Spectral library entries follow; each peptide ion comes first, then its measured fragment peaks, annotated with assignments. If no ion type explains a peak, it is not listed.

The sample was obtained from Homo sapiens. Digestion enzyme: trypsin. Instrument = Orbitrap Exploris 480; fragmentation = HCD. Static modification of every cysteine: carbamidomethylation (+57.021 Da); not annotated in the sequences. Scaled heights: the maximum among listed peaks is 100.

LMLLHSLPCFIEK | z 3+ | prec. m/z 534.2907
110.0715	34	H immonium
120.0811	24	F immonium
147.1136	19	y1
217.1366	100	a2
245.1320	24	b2
258.1451	17	y2-18
276.1558	31	y2
364.2379	22	int. LLH
397.2050	16	y6^2+
556.7758	17	y9-18^2+
565.7841	81	y9^2+
678.8768	27	y11^2+
744.3926	31	y12^2+
744.8934	36	y12^2+ isotope
793.3914	93	y6
906.4785	21	y7
993.5104	46	y8
P(correct): 99%